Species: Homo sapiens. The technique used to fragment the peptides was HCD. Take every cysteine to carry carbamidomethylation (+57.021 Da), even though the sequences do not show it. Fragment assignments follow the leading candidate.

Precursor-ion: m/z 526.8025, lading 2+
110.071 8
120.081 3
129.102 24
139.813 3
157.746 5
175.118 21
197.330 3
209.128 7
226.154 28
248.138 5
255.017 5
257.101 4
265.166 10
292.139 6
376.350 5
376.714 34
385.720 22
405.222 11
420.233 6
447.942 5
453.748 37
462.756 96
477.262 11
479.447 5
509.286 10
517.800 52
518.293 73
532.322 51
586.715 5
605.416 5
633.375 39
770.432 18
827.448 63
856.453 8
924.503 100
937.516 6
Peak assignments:
175.118,y1
532.322,y4
633.375,y5
770.432,y6
385.720,y6^2
827.448,y7
924.503,y8
462.756,y8^2
226.154,b2
420.233,b4
376.714,y6-18^2
405.222,y7-18^2
453.748,y8-18^2
209.128,b2-17
265.166,b3-18
517.800,precursor-18^2
518.293,precursor-17^2
292.139,int PGH
110.071,imm H
120.081,imm F
Peptide candidates: {"KPGHTPIFR": "high, 99%"}
Formula: C49H77N15O11
Calculated monoisotopic mass: 1051.5927 Da
Intensity explained: 86%
Backbone bonds with an ion: 6 of 8
Protein: Nuclear factor of activated T-cells, cytoplasmic 3 (NFATC3, Q12968)
Position in protein: 405-413